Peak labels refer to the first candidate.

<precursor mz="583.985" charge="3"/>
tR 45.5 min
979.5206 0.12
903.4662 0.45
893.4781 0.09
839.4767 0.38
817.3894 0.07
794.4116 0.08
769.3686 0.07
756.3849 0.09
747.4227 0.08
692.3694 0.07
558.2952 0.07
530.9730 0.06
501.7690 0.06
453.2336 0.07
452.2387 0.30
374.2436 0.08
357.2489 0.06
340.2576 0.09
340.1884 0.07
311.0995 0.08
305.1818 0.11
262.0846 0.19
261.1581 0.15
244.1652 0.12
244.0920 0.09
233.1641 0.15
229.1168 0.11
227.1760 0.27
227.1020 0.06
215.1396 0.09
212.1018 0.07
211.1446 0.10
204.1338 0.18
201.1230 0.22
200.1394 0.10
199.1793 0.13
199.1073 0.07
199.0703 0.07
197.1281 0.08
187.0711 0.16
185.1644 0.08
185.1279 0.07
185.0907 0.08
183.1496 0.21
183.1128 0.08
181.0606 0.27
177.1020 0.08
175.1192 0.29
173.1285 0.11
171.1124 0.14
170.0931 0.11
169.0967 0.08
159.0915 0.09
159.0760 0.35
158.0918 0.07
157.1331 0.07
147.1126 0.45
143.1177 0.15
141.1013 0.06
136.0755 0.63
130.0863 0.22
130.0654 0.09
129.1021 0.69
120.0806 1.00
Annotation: 120.0806 (immonium F) | 158.0918 (y(1)-NH3) | 175.1192 (y(1)) | 262.0846 (b(2)) | 340.2576 (internal IIL) | 374.2436 (internal FII) | 452.2387 (y(7)^2) | 501.7690 (y(8)^2) | 692.3694 (y(5)) | 903.4662 (y(7))
Suggested sequence: NM(+15.99)FIILVPNKEM(+15.99)IR - 90%
Elemental formula: C78H132N20O21S2
Calculated monoisotopic mass: 1748.9317 Da
Backbone bonds with an ion: 5 of 13
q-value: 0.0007
Precursor neutral mass: 1748.933 Da

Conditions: Taxon: Arabidopsis thaliana. Digest: trypsin. Spectra were recorded on Orbitrap Exploris 480 using HCD fragmentation.